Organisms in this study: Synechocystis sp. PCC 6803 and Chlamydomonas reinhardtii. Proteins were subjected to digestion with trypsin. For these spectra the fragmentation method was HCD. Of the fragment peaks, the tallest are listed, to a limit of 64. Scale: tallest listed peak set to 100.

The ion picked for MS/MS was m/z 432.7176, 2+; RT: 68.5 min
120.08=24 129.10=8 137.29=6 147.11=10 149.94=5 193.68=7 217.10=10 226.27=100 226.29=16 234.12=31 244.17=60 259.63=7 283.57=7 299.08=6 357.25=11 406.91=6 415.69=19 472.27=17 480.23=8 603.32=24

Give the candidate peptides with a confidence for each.
NFMDLPK
Posterior probability: 99%
Competing matches: n/a

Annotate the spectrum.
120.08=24 [imm. F] 129.10=8 [y1-H2O] 137.29=6 [?] 147.11=10 [y1] 149.94=5 [?] 193.68=7 [?] 217.10=10 [?] 226.27=100 [?] 226.29=16 [?] 234.12=31 [a2] 244.17=60 [y2] 259.63=7 [?] 283.57=7 [?] 299.08=6 [?] 357.25=11 [y3] 406.91=6 [?] 415.69=19 [?] 472.27=17 [y4] 480.23=8 [?] 603.32=24 [y5]

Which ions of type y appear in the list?
y1, y2, y3, y4 and y5.

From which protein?
Ribulose bisphosphate carboxylase/oxygenase activase, chloroplastic (P23489, Chlamydomonas reinhardtii), residues 121 to 127 (shared; other genes: 1).